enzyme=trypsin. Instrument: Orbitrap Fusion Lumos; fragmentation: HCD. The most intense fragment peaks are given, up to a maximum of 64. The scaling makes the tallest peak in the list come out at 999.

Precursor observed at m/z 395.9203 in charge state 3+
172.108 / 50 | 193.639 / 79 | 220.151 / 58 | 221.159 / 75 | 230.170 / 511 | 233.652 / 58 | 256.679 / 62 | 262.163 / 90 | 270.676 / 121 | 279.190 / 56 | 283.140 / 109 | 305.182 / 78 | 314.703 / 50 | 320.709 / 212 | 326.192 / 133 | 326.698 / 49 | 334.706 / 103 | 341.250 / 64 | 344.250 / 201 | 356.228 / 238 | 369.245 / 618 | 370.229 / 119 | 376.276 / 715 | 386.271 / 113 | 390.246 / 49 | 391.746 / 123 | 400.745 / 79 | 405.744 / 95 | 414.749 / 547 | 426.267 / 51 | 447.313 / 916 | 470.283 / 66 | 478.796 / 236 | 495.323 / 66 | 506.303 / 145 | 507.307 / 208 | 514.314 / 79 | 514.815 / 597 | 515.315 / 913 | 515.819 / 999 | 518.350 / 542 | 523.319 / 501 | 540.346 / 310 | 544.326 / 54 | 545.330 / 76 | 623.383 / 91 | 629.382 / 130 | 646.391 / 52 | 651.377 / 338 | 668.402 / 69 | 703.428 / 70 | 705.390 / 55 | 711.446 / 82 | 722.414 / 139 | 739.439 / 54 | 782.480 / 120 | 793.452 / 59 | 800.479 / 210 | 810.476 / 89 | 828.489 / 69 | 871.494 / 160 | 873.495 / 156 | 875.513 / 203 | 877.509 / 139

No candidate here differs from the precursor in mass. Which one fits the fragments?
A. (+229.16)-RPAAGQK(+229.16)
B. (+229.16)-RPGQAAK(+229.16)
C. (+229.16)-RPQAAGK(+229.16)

Choice B, (+229.16)-RPGQAAK(+229.16).

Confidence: 0.99
Ion assignments: {"193.639": "b1++", "230.170": "tag ion", "233.652": "b2-NH3++", "262.163": "b3-NH3++", "270.676": "b3++", "283.140": "PGQ internal", "326.192": "b4-NH3++", "334.706": "b4++", "370.229": "b5++", "376.276": "y1", "386.271": "b1", "390.246": "p-NH3+++", "400.745": "y6++", "405.744": "b6++", "447.313": "y2", "518.350": "y3", "523.319": "b3-NH3", "540.346": "b3", "629.382": "y4-NH3", "651.377": "b4-NH3", "668.402": "b4", "703.428": "y5", "711.446": "a5", "722.414": "b5-NH3", "739.439": "b5", "782.480": "a6", "793.452": "b6-NH3", "800.479": "y6", "810.476": "b6"}